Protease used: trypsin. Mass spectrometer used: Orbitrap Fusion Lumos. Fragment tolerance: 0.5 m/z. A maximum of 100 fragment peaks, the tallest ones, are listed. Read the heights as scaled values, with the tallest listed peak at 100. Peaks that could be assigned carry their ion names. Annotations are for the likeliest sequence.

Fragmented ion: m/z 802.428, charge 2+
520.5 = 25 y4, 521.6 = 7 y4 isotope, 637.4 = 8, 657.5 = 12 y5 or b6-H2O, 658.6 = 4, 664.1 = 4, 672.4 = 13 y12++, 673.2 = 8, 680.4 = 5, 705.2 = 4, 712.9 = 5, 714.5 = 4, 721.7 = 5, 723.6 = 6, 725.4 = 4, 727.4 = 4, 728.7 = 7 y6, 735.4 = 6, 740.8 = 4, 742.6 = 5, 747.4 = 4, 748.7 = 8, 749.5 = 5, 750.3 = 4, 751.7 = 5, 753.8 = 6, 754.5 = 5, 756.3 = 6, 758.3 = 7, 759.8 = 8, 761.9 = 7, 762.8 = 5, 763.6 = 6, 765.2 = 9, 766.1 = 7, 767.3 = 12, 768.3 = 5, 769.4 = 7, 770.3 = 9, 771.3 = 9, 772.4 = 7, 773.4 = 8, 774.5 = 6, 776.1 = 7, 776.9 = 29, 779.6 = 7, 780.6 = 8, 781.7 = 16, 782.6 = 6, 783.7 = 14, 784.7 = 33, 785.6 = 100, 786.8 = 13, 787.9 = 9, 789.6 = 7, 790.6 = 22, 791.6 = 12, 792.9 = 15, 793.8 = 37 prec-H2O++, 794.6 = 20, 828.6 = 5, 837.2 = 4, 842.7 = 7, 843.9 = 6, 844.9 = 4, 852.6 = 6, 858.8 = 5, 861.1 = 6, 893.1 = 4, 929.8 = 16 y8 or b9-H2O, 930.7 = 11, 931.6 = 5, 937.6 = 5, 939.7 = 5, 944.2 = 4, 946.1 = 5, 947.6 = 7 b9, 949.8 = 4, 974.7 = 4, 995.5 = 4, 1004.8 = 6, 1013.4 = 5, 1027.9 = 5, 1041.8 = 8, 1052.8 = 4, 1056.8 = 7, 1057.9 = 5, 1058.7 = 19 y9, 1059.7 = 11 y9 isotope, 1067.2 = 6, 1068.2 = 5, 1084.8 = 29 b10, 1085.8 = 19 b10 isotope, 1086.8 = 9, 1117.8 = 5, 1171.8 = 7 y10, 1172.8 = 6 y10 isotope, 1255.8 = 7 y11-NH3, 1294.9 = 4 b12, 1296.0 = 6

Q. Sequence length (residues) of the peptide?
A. A total of 14 residues.

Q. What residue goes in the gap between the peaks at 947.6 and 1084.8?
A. Observed 137.2, residue mass 137.1, matched to histidine (H).

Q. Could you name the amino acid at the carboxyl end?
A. Lysine, written K.

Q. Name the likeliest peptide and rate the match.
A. FLATLESNAHPIYK, 0.99

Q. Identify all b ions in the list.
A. b9, b10 and b12.

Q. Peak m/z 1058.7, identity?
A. m/z 1058.7 is labelled y9, which refers to the last 9 residues (ESNAHPIYK), charge 1+.

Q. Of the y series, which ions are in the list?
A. y4, y6, y9, y10 and y12.

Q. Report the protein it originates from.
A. Nitronate monooxygenase domain-containing protein (SELMODRAFT_267769, D8RTU3), residues 198 to 211; it is shared, with other genes numbering 1.